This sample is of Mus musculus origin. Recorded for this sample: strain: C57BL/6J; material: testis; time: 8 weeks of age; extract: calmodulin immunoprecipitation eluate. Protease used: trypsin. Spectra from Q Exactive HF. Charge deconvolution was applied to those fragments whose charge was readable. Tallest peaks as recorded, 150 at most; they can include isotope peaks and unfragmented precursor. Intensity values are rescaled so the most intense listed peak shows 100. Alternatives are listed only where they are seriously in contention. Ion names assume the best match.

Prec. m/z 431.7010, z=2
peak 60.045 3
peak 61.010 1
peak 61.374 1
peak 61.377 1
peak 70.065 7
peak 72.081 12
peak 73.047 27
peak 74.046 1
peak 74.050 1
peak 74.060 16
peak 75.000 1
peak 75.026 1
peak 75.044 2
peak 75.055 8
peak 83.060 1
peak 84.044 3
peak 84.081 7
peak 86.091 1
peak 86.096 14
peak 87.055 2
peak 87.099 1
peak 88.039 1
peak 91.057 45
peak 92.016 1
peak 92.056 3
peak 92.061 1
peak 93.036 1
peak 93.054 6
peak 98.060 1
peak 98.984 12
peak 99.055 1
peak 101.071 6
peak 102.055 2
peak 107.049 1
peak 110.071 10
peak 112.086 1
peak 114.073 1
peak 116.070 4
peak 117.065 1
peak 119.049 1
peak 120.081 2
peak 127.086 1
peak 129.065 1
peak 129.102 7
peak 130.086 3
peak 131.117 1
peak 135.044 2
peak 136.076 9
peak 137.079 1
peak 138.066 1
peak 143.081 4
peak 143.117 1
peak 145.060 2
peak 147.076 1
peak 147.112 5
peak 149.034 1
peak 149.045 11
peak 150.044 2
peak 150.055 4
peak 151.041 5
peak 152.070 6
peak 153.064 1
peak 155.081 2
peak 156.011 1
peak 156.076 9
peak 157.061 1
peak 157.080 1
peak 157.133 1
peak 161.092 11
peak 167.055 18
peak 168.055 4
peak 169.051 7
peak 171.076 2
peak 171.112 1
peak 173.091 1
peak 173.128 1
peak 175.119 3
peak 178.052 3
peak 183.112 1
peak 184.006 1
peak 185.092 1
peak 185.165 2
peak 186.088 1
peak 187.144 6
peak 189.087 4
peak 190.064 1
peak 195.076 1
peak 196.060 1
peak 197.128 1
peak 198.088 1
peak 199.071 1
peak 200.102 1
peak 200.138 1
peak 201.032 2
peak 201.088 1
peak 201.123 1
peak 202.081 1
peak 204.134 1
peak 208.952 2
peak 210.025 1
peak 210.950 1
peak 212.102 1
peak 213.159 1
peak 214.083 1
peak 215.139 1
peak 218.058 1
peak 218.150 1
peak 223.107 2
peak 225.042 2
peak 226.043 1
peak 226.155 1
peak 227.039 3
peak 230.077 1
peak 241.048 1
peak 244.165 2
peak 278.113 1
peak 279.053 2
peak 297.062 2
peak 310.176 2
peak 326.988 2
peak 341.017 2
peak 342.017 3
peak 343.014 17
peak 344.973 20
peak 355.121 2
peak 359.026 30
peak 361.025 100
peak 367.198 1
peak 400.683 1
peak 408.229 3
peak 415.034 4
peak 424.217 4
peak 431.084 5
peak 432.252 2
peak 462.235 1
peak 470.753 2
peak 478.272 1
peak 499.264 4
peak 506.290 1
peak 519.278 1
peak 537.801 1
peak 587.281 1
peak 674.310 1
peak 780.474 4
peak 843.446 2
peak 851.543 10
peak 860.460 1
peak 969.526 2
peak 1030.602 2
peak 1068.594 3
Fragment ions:
a1	74.06
a2	161.09
Imm-Y	136.08
y1-H2O	129.10
Imm-K-NH3	84.08
y1	147.11
b2	189.09
y4	424.22
y1-NH3	130.09
Imm-S	60.05
b2-H2O	171.08
y2	310.18
Imm-Y isotope	137.08
y6	674.31
y3	367.20
y5	587.28
Peptide matches:
1. TSSYGGYK: 80%